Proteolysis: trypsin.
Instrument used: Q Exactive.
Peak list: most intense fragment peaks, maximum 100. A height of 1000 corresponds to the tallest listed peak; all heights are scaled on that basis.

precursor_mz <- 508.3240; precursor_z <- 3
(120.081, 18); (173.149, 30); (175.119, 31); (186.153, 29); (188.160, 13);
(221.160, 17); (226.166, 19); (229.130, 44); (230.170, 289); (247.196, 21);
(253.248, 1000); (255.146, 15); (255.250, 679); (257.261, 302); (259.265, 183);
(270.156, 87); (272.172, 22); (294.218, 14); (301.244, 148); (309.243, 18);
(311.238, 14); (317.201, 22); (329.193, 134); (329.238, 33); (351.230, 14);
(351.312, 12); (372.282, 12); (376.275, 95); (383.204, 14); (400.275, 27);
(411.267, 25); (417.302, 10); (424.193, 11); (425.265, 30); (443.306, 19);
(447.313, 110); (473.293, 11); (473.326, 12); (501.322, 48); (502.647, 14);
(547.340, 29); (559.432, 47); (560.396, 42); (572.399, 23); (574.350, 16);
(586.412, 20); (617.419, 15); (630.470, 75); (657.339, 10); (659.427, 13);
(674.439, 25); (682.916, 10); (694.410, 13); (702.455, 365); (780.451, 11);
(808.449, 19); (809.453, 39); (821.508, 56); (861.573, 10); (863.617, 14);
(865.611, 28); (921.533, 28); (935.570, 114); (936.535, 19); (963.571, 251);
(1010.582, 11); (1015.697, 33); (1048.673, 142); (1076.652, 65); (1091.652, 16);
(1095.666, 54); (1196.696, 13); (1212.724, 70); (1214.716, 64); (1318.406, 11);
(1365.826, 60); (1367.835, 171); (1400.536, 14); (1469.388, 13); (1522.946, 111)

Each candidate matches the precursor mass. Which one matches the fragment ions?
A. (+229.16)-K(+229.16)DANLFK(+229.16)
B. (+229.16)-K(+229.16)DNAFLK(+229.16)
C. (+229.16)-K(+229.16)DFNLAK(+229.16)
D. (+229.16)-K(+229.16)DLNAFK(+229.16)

Best fit: C
b and y ions matched to peaks: 6 for A, 6 for B, 12 for C and 6 for D.

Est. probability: 98%
Peaks accounted for:
| m/z | ion |
|---|---|
| 376.28 | y1 |
| 447.31 | y2 |
| 560.40 | y3 |
| 674.44 | y4 |
| 821.51 | y5 |
| 936.54 | y6 |
| 294.22 | b1++ |
| 702.46 | b2 |
| 425.27 | b3++ |
| 963.57 | b4 |
| 1076.65 | b5 |
| 574.35 | b6++ |
| 559.43 | a1 |
| 935.57 | a4 |
| 502.65 | prec-NH3+++ |
| 1522.95 | prec |
| 120.08 | immonium F |
| 230.17 | tag ion |